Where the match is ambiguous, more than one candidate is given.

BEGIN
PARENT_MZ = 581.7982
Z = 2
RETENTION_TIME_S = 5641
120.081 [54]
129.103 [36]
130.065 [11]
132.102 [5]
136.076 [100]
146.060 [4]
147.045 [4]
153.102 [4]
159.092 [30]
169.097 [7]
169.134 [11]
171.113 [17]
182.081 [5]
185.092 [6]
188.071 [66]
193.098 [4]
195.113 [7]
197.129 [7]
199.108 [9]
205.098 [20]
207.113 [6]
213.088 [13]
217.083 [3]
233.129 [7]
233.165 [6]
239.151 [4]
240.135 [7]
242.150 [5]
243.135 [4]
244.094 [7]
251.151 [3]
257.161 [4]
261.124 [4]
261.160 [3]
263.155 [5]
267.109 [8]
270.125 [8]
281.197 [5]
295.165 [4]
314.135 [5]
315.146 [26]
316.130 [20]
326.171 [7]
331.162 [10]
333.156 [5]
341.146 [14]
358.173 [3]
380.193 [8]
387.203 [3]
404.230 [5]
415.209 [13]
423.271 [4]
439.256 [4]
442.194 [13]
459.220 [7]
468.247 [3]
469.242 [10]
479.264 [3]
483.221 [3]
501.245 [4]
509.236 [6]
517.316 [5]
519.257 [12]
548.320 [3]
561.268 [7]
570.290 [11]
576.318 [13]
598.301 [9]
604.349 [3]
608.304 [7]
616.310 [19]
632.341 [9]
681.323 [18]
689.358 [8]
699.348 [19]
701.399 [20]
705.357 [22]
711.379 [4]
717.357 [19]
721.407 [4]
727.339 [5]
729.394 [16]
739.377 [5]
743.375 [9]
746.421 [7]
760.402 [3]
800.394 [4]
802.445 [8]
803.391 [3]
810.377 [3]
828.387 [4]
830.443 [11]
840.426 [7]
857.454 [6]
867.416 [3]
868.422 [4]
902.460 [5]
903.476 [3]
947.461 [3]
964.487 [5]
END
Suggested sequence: TPDQKFIQW [99%]
Modifications: none; Explained intensity: 35%; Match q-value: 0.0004; Organism: Homo sapiens; Measured neutral mass: 1161.582 Da; Residues whose order the peaks leave open: T1-P2
Marked peaks: [(205.098, "y_1"), (333.156, "y_2"), (721.407, "y_5"), (964.487, "y_7"), (199.108, "b_2"), (314.135, "b_3"), (442.194, "b_4"), (570.290, "b_5"), (717.357, "b_6"), (830.443, "b_7"), (315.146, "y_2-18"), (316.130, "y_2-17"), (947.461, "y_7-17"), (699.348, "b_6-18"), (171.113, "a_2"), (802.445, "a_7"), (341.146, "internal PDQ"), (404.230, "internal QKF"), (469.242, "internal PDQK"), (517.316, "internal QKFI"), (519.257, "internal DQKF"), (616.310, "internal PDQKF"), (729.394, "internal PDQKFI"), (120.081, "F immonium"), (159.092, "W immonium")]

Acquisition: Derived from Homo sapiens. Recorded for this sample: material: lung tumor tissue; clinical group: non-small cell lung carcinoma; extract: MHC class I immunoprecipitation (W6/32), eluted peptides. Which protease was used? None; the peptides were measured undigested. The measurements were made on orbitrap.